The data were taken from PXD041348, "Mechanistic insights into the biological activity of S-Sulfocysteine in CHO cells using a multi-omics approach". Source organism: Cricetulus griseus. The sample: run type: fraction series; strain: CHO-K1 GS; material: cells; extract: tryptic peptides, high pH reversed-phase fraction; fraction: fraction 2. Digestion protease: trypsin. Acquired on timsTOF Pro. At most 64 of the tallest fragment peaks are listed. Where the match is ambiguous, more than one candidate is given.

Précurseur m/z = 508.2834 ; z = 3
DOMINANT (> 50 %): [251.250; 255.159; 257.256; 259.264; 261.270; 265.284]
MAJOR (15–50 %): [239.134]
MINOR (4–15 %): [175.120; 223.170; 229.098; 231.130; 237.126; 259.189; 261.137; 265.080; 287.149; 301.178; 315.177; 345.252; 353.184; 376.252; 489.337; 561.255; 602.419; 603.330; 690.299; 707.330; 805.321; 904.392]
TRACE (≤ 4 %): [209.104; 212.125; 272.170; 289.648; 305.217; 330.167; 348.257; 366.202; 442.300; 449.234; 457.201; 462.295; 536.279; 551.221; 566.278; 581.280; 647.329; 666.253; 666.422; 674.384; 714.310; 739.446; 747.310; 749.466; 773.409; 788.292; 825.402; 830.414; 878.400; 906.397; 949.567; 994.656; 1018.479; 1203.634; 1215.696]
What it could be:
1. [TMTpro]-ALIVDESC[Carbamidomethyl]RR (confidence 90%)
PTMs: a TMTpro tag on the N-terminus and carbamidomethylation on C8
Precursor mass error: +1.7 ppm
Cleavages seen: 6 of 9
Protein match: Phostensin (Ppp1r18, G3HQQ2)
Residues: 602-611
Observed mass: 1521.828 Da
Labelled peaks:
* 175.120 = y1
* 690.299 = y5-NH3
* 376.252 = b1
* 805.321 = y6-NH3
* 489.337 = b2
* 904.392 = y7-NH3
* 707.330 = y5
* 561.255 = y4-NH3
* 602.419 = b3
* 305.217 = intact tag
* 348.257 = a1
* 289.648 = y4^2+